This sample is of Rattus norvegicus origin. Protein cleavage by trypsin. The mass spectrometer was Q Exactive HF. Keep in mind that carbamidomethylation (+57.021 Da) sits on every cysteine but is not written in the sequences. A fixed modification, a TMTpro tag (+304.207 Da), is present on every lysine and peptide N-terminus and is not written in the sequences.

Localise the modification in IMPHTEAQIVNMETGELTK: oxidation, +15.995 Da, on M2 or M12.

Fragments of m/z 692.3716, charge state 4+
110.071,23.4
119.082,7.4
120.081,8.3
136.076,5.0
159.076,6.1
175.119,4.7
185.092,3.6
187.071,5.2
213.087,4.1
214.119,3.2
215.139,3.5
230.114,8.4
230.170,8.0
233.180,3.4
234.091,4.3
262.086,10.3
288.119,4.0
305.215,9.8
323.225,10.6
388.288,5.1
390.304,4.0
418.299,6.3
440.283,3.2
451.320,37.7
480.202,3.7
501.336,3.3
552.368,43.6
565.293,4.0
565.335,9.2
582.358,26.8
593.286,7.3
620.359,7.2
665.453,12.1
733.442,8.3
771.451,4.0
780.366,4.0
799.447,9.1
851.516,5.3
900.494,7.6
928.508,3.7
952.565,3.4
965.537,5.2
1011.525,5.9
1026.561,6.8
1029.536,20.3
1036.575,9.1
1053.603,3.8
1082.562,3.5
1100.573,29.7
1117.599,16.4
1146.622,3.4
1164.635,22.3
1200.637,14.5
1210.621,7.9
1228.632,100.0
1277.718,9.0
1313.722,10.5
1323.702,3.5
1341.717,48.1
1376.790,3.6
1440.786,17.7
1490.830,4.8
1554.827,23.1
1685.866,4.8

Checked against b6 at 1029.536, b9 at 1341.717 and b10 at 1440.786: M2 fits, no fit for M12. M2 is the modified position, so the peptide reads IM(ox)PHTEAQIVNMETGELTK.

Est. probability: 0.99
Marked peaks:
ion	m/z
b8	1228.632
b9	1341.717
y2	552.368
y1	451.320
b7	1100.573
imm(H)	110.071
b11	1554.827
b8-CH4SO	1164.635
b6	1029.536
b10	1440.786
a8	1200.637
y3	665.453
a9	1313.722
tag ion	305.215
b2	565.335
b4	799.447
b7-CH4SO	1036.575
b9-CH4SO	1277.718
b8-H2O	1210.621
b5	900.494
b1	418.299
internal TG	159.076
b6-H2O	1011.525
y5	851.516
b6-CH4SO	965.537
internal GE	187.071
b11-CH4SO	1490.830
b12	1685.866
internal ETG	288.119
a4	771.451
a1	390.304
b10-CH4SO	1376.790
internal LT	215.139
b9-H2O	1323.702
b7-H2O	1082.562
y6	952.565
b2-CH4SO	501.336
internal VN	214.119